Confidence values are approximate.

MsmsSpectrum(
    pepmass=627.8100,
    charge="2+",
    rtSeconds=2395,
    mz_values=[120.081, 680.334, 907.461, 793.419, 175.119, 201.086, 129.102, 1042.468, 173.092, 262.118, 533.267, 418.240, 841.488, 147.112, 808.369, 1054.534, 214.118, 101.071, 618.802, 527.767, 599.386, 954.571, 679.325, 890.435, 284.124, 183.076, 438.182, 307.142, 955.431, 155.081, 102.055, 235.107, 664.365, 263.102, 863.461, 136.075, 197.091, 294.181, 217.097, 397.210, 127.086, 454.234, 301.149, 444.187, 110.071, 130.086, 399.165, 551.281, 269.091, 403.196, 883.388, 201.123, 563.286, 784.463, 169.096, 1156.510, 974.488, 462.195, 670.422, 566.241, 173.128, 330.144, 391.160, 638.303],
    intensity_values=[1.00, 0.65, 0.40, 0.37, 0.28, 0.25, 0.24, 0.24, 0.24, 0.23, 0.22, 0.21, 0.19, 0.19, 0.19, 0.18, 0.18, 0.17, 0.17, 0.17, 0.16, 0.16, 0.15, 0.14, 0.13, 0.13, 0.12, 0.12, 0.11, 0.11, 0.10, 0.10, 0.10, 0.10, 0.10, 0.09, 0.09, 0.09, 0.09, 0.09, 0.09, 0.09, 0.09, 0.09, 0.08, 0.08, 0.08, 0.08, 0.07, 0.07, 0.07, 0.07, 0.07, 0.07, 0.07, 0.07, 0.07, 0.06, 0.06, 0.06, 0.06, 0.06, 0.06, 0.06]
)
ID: EAFNLFDKDR
Match confidence: 99%
Modifications: none; Elemental formula: C56H83N15O18; Theoretical neutral mass: 1253.6041 Da; Share of listed intensity explained: 55%; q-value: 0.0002; Measured neutral mass: 1253.605 Da; Residues whose order the peaks leave open: K8-D9
Identified fragments:
175.119 y1
418.240 y3
533.267 y4
680.334 y5
793.419 y6
397.210 y6^2
907.461 y7
454.234 y7^2
1054.534 y8
527.767 y8^2
563.286 y9^2
201.086 b2
462.195 b4
890.435 y7-NH3
183.076 b2-H2O
330.144 b3-H2O
444.187 b4-H2O
102.055 a1
173.092 a2
618.802 parent-H2O^2
235.107 int(FD-CO)
262.118 int(FN)
263.102 int(FD)
120.081 imm F

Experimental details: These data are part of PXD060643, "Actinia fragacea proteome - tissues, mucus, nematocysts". The sample derives from Actinia fragacea. Conditions of this sample: extract: SDT buffer protein extract, trypsin digest. Proteolysis was carried out with trypsin. Acquisition was done on Q Exactive HF.